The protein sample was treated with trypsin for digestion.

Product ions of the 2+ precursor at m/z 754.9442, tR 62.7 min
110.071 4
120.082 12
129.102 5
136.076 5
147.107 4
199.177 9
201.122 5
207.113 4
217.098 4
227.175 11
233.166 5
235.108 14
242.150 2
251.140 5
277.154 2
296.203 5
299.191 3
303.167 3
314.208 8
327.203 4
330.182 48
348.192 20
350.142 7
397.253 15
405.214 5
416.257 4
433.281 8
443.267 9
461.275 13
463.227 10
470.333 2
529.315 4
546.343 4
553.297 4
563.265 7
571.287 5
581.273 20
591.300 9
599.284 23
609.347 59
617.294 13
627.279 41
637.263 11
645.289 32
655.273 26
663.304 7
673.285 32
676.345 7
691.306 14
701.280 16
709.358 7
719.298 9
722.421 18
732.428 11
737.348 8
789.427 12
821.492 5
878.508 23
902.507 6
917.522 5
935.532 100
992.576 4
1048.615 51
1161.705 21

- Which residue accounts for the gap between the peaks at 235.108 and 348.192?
  The gap is 113.084, which matches leucine or isoleucine (L/I), residue mass 113.084.

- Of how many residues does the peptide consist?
  14 residues in total.

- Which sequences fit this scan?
  1. FSILLGGVIPDHLK (near certain, 99%)

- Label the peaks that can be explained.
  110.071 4 imm H
120.082 12 imm F
129.102 5 y(1)-H2O
136.076 5 n/a
147.107 4 n/a
199.177 9 n/a
201.122 5 int(SI)
207.113 4 a(2)
217.098 4 b(2)-H2O
227.175 11 int(IL)
233.166 5 n/a
235.108 14 b(2)
242.150 2 n/a
251.140 5 n/a
277.154 2 n/a
296.203 5 n/a
299.191 3 n/a
303.167 3 n/a
314.208 8 int(SIL)
327.203 4 int(LGGV)
330.182 48 b(3)-H2O
348.192 20 b(3)
350.142 7 n/a
397.253 15 y(3)
405.214 5 n/a
416.257 4 n/a
433.281 8 a(4)
443.267 9 b(4)-H2O
461.275 13 b(4)
463.227 10 int(IPDH)
470.333 2 n/a
529.315 4 n/a
546.343 4 n/a
553.297 4 n/a
563.265 7 n/a
571.287 5 n/a
581.273 20 n/a
591.300 9 n/a
599.284 23 n/a
609.347 59 n/a
617.294 13 n/a
627.279 41 n/a
637.263 11 n/a
645.289 32 n/a
655.273 26 n/a
663.304 7 n/a
673.285 32 n/a
676.345 7 n/a
691.306 14 n/a
701.280 16 n/a
709.358 7 n/a
719.298 9 n/a
722.421 18 y(6)
732.428 11 n/a
737.348 8 n/a
789.427 12 n/a
821.492 5 y(7)
878.508 23 y(8)
902.507 6 n/a
917.522 5 y(9)-H2O
935.532 100 y(9)
992.576 4 n/a
1048.615 51 y(10)
1161.705 21 y(11)